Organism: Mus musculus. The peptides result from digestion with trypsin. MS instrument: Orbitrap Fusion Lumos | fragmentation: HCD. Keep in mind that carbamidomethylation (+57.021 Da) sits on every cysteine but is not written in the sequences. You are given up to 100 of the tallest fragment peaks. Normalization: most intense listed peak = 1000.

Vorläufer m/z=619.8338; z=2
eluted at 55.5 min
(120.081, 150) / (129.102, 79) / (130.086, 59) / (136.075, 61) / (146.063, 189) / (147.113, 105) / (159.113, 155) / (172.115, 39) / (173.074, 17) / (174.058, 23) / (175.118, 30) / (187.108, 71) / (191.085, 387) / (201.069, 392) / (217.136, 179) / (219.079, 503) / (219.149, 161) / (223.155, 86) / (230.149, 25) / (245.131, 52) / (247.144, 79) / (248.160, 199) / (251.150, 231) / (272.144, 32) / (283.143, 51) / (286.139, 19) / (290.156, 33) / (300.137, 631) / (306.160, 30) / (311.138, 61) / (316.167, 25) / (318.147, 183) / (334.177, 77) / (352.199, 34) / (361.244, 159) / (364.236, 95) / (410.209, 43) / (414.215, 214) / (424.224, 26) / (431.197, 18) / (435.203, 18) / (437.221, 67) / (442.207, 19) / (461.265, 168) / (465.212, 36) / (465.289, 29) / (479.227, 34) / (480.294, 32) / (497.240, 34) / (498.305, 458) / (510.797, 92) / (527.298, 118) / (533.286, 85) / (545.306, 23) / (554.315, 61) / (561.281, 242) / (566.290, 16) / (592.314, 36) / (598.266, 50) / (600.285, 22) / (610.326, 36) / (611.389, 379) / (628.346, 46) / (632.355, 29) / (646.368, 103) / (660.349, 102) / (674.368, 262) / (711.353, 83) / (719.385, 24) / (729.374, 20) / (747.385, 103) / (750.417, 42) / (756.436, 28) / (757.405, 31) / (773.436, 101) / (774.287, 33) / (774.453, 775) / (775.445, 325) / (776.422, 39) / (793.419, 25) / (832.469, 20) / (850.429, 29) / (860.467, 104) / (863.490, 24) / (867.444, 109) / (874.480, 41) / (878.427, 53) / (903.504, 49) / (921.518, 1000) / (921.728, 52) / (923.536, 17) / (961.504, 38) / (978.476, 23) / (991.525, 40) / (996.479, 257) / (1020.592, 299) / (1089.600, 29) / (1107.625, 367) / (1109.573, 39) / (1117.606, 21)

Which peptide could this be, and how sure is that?
MSVFYLHITK 99%

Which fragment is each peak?
120.08 is Imm-F; 129.10 is y1-H2O; 130.09 is y1-NH3; 136.08 is Imm-Y; 147.11 is y1; 159.11 is internal SV-CO; 187.11 is internal SV; 191.09 is a2; 201.07 is b2-H2O; 219.08 is b2; 219.15 is internal VF-CO; 223.16 is internal LH-CO; 230.15 is y2-H2O; 247.14 is internal VF; 248.16 is y2; 251.15 is internal LH; 283.14 is internal FY-CO; 290.16 is a3; 300.14 is b3-H2O; 311.14 is internal FY; 316.17 is internal SVF-H2O; 318.15 is b3; 334.18 is internal SVF; 352.20 is internal HIT; 361.24 is y3; 364.24 is internal LHI; 410.21 is internal VFY; 414.22 is internal YLH; 424.22 is internal FYL; 437.22 is a4; 461.27 is y7++; 465.21 is b4; 480.29 is y4-H2O; 497.24 is internal SVFY; 498.31 is y4; 510.80 is y8++; 527.30 is internal YLHI; 545.31 is y9-H2O++; 554.32 is y9++; 561.28 is internal FYLH; 611.39 is y5; 756.44 is y6-H2O; 774.45 is y6; 850.43 is a7; 878.43 is b7; 903.50 is y7-H2O; 921.52 is y7; 991.53 is b8; 1020.59 is y8; 1089.60 is y9-H2O; 1107.63 is y9
Likely interfering peptide: MIEGVLYEMR (2+, m/z 620.81): 175.12 is y1; 245.13 is b2; 306.16 is y2; 431.20 is b4; 435.20 is y3; 598.27 is y4; 711.35 is y5; 867.44 is y7; 996.48 is y8; 1109.57 is y9